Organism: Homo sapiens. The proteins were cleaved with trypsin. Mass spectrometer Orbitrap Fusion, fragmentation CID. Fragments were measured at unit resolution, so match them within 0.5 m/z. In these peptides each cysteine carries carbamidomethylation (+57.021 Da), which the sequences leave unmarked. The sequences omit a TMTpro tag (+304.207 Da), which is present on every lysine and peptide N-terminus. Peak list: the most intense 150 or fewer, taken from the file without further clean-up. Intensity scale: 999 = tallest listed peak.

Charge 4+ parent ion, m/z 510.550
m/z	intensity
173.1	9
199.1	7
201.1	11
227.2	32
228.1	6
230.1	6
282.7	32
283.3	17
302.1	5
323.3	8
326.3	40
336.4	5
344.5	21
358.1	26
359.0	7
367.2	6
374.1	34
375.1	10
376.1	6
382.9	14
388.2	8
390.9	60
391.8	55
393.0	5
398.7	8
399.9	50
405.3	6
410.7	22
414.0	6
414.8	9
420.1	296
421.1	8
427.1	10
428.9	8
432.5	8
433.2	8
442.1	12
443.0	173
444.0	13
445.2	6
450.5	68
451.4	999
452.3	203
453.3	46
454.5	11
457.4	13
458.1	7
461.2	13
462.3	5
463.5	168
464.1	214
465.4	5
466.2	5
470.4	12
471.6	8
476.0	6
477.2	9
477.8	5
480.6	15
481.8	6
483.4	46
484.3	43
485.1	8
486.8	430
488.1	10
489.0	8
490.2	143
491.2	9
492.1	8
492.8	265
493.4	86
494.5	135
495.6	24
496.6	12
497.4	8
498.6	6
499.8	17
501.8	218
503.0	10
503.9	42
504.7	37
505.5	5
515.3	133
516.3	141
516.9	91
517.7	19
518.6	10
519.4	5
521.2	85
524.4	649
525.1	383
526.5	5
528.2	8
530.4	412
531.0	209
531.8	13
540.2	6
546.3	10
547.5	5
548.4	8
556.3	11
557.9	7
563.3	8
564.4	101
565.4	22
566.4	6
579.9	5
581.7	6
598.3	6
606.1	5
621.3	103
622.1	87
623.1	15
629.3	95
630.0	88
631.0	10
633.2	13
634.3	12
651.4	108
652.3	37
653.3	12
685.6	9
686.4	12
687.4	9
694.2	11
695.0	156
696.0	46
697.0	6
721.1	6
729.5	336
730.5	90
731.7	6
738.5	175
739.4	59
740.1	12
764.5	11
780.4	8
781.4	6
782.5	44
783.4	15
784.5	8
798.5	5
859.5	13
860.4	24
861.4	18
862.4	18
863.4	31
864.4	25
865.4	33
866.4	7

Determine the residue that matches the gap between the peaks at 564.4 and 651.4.
Measured gap 87.0 versus residue mass 87.0: a match to serine (S).

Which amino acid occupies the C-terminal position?
Lysine, K.

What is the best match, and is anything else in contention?
FKM[Oxidation]PEMSIK 98%

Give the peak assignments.
y3(2+)	326.3
b2(2+)	443.0
y1	451.4
b3(2+)	516.3
y8(3+)	530.4
y2	564.4
y2 isotope	565.4
b5(2+)	629.3
y3	651.4
y3 isotope	652.3
b6(2+)	695.0
b7-H2O(2+)	729.5
b7(2+)	738.5
y4	782.5
y4 isotope	783.4

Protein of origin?
Neuroblast differentiation-associated protein AHNAK (AHNAK, Q09666), residues 1439 to 1447.